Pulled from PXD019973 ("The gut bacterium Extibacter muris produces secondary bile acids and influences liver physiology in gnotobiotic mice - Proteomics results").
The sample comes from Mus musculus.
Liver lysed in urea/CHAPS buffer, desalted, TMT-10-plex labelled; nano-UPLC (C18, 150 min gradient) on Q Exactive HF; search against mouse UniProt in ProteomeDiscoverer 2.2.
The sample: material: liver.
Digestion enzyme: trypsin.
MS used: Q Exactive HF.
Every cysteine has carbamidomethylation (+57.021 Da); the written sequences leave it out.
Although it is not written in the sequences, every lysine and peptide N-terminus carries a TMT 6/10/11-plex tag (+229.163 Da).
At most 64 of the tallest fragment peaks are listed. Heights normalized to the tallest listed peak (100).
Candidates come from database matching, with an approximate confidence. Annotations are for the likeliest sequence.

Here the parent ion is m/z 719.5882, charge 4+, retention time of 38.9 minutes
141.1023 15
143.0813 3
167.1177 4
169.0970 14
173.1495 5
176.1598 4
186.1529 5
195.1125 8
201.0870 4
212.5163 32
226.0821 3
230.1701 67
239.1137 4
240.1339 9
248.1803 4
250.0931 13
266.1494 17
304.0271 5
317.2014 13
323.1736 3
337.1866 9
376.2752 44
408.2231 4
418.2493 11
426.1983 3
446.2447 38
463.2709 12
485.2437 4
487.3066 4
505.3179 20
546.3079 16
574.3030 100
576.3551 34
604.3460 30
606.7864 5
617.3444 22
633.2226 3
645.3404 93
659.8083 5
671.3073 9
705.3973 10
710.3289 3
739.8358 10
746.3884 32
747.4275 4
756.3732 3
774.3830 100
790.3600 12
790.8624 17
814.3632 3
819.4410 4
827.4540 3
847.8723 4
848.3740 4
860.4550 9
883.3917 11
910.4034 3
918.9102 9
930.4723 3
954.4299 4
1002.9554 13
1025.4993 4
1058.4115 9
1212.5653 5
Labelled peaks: 574.3030 (b3), 774.3830 (b5), 645.3404 (b4), 230.1701 (tag ion), 376.2752 (y1), 446.2447 (b2), 576.3551 (y3), 746.3884 (a5), 617.3444 (a4), 505.3179 (y2), 266.1494 (internal PPA), 790.8624 (y12^2 M+1), 546.3079 (a3), 141.1023 (internal PA-CO), 169.0970 (internal PA), 1002.9554 (y17^2), 317.2014 (b1), 790.3600 (y12^2), 883.3917 (y14^2), 418.2493 (a2), 705.3973 (y4), 739.8358 (y11^2), 240.1339 (internal PAA), 918.9102 (y15^2), 337.1866 (internal PPAA), 671.3073 (y10^2), 195.1125 (internal PP), 1212.5653 (y9), 606.7864 (y9^2), 239.1137 (internal TH), 848.3740 (y13^2 M+1), 201.0870 (internal AE), 408.2231 (internal PPAAA), 847.8723 (y13^2), 954.4299 (y16^2), 487.3066 (y2-H2O), 167.1177 (internal PP-CO), 819.4410 (y5), 426.1983 (internal QAEP), 930.4723 (y6-NH3), 143.0813 (internal AA), 910.4034 (y15-NH3^2), 756.3732 (b5-H2O)
Putative peptide: SEQAEPPAAADTHEAGDQNEAEK, carrying a sodium ion in place of a proton (+21.982 Da) at an undetermined site (90%)